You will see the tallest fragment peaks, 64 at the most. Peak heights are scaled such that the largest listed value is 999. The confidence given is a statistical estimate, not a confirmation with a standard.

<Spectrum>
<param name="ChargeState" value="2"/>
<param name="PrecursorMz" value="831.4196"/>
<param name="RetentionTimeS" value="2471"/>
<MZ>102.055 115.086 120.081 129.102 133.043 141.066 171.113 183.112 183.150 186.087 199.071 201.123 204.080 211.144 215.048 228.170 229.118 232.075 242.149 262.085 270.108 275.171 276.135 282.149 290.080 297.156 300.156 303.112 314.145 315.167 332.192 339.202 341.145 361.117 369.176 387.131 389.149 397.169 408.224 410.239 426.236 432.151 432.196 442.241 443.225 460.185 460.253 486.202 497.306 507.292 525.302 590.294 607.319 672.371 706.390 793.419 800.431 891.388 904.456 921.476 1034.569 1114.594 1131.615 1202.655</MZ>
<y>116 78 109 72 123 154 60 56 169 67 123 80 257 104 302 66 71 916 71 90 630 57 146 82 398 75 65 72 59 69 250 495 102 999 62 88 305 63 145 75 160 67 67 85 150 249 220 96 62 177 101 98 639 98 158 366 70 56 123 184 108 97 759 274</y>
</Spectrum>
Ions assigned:
y_2 +QK: 275.171
y_3 +G: 332.192
y_4 +Q: 460.253
y_5 +F: 607.319
y_6 +V: 706.390
y_7 +S: 793.419
y_8 +Q: 921.476
y_9 +L: 1034.569
y_10 +P: 1131.615
y_11 +A: 1202.655
b_2 +AC[Carbamidomethyl]: 232.075
b_3 +E: 361.117
b_4 +V: 460.185
y_1-H2O: 129.102
y_3-NH3: 315.167
y_4-H2O: 442.241
y_4-NH3: 443.225
y_5-NH3: 590.294
y_8-NH3: 904.456
y_10-NH3: 1114.594
a_2: 204.080
VA internal: 171.113
PL-CO internal: 183.150
QG internal: 186.087
EV-CO internal: 201.123
PL internal: 211.144
EV internal: 229.118
LQ internal: 242.149
C[Carbamidomethyl]E-CO internal: 262.085
FQ internal: 276.135
C[Carbamidomethyl]E internal: 290.080
EVA internal: 300.156
QGQ internal: 314.145
PLQ internal: 339.202
C[Carbamidomethyl]EV internal: 389.149
APLQ internal: 410.239
PLQS internal: 426.236
PLQSV internal: 525.302
PLQSVF internal: 672.371
imm(E): 102.055
imm(F): 120.081
imm(C(cam)): 133.043
Best candidate: AC[Carbamidomethyl]EVAPLQSVFQGQK
Confidence in the match: high
Modified residues: carbamidomethylation on C2; Chemical formula: C72H116N20O23S; Error: +0.2 ppm; Bonds covered: 12 of 14; Measured neutral mass: 1660.825 Da

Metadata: Sample details: run type: standard. Fragmentation method: HCD. No biological sample was used; the peptides were synthesised.